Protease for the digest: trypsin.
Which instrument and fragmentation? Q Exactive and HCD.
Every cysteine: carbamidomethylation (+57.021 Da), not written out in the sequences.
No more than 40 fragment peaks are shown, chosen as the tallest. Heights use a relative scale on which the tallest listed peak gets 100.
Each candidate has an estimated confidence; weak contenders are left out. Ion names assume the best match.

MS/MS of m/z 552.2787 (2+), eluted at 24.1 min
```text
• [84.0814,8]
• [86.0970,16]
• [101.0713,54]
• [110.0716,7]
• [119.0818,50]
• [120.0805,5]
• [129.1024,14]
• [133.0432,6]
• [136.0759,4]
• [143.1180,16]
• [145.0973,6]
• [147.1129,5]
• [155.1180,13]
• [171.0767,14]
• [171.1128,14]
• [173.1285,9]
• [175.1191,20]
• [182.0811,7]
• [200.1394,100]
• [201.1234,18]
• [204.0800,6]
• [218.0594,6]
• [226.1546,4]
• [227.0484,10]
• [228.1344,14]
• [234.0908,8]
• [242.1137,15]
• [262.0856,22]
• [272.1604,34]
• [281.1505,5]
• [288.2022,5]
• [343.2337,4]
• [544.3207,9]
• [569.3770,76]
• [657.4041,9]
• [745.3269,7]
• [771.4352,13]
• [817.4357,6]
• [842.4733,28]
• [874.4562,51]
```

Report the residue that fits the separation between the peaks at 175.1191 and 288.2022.
Measured gap 113.0831 versus residue mass 113.0841: a match to leucine or isoleucine (L/I).

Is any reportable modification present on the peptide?
No reportable modification.

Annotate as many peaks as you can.
  175.12 y1
  288.20 y2
  569.38 y5
  771.44 y7
  842.47 y8
  262.09 b2
  234.09 a2
  86.10 imm(L/I)
  133.04 imm(C(cam))

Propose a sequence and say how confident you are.
#1 TCASDPALLR, confident, 99%

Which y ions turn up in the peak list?
y1, y2, y5, y7 and y8.

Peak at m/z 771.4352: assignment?
The ion y7 gives the peak at m/z 771.4352; it corresponds to the last 7 residues (SDPALLR), charge 1+.

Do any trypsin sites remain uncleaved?
Missed cleavages: none.

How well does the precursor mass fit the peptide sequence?
The computed m/z is 552.2793; the error is therefore -1.1 ppm.